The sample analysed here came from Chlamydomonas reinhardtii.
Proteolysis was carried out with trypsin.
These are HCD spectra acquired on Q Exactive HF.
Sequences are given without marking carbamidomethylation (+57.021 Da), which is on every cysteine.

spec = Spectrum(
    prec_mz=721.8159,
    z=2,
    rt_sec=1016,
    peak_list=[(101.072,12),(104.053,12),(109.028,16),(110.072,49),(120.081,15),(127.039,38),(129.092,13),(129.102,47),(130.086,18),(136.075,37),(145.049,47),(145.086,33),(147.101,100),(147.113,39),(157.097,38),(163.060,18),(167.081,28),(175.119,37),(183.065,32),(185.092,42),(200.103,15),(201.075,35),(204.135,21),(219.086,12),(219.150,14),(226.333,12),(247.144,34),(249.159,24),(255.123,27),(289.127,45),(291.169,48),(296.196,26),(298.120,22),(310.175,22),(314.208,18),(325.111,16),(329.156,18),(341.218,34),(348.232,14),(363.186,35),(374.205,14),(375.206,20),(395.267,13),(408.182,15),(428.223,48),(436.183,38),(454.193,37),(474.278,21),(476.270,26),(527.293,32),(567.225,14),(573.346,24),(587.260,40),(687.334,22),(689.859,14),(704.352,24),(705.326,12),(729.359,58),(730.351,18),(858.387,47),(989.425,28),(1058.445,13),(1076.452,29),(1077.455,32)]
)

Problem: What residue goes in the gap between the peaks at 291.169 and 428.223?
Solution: For a gap of 137.054, the match is histidine (H), with residue mass 137.059.

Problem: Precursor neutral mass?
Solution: 1441.617 Da, calculated as (m/z − 1.00728) × 2.

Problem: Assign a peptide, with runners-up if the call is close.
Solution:
- [Gln->pyro-Glu]-QGTPSMESDVHSGK (99%)

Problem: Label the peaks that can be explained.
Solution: y1 +K 147.113 | y2 +G 204.135 | y3 +S 291.169 | y4 +H 428.223 | y5 +V 527.293 | y7 +SD 729.359 | y8 +E 858.387 | y9 +M 989.425 | y10 +S 1076.452 | y11^2+ +P 587.260 | b5 454.193 | y1-18 129.102 | y1-17 130.086 | y10-18 1058.445 | b5-18 436.183 | b6-18 567.225 | immonium Q 101.072 | immonium M 104.053 | immonium H 110.072 | y10 isotope 1077.455

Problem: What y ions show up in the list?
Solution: y1, y2, y3, y4, y5, y7, y8, y9, y10 and y11.

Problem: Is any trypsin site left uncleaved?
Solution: No missed cleavages.

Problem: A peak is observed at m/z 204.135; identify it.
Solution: The signal at m/z 204.135 corresponds to y2, namely the last 2 residues (GK), charge 1+.